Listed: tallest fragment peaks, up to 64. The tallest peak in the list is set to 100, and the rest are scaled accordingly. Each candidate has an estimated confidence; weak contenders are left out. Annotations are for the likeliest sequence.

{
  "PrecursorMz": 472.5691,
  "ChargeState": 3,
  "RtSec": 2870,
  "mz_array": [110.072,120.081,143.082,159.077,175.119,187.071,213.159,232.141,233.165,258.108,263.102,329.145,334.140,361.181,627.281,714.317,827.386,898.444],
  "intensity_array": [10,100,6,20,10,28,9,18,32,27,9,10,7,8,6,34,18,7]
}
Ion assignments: 120.081 imm. F | 714.317 y6 | 233.165 a2 | 187.071 int(DA) | 258.108 int(DAA) | 159.077 int(DA-28) | 827.386 y7 | 232.141 y2 | 175.119 y1 | 110.072 imm. H | 329.145 int(DAAA) | 263.102 int(FD) | 361.181 y3 | 898.444 y8 | 334.140 int(FDA) | 143.082 int(AA) | 627.281 y5
Match: IFDAAALSHEEGR
Probability correct: 99%
Mods: none | Theoretical neutral mass: 1414.6841 Da | Mass error: +1.0 ppm | Share of listed intensity explained: 97% | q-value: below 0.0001 | Stretches of unproven order: I1-A5, H9-E10

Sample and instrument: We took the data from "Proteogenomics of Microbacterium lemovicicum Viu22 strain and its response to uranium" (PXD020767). Species sampled: Microbacterium sp. LEw-1055. Sample details: strain: Viu22. Enzyme: trypsin. Acquired on Q Exactive HF.